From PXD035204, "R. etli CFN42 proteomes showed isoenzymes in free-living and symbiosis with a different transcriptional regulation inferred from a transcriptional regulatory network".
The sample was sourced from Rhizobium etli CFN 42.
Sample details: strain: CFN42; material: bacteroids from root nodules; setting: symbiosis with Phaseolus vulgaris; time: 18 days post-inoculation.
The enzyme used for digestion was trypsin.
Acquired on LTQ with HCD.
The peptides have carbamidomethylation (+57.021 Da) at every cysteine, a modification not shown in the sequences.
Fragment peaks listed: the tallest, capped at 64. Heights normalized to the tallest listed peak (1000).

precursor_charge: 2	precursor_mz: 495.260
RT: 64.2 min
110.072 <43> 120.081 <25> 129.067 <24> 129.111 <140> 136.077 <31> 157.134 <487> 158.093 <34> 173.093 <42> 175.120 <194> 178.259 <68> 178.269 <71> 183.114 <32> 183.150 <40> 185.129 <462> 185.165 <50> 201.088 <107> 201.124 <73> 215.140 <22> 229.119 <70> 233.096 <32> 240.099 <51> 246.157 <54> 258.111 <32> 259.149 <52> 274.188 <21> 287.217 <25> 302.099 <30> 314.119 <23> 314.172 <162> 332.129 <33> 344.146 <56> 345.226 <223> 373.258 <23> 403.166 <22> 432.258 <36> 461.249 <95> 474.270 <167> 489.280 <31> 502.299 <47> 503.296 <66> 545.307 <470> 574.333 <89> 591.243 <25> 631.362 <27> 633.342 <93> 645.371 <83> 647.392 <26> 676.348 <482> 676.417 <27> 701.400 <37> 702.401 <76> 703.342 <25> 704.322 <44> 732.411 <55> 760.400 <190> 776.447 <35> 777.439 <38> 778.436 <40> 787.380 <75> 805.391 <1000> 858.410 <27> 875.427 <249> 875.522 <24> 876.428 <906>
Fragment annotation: 175.120: y(1) +R, 345.226: y(3) +GI, 474.270: y(4) +E, 545.307: y(5) +A, 676.348: y(6) +M, 805.391: y(7) +E, 876.428: y(8) +A, 185.129: b(2) +IA, 314.172: b(3) +E, 158.093: y(1)-17, 787.380: y(7)-18, 157.134: a(2), 173.093: internal AE-28, 201.088: internal AE, 240.099: internal AEG-18, 258.111: internal AEG, 314.119: internal AEM-18, 332.129: internal AEM, 403.166: internal AEMA
Candidate: IAEMAEGIR [firm, 99%]
Calculated mass: 988.5012 Da; Explained intensity: 67%; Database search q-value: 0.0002; Protein match: Gamma-glutamyl phosphate reductase (proA, Q2K2X4); Precursor neutral mass: 988.505 Da; Order taken from the database: G7-I8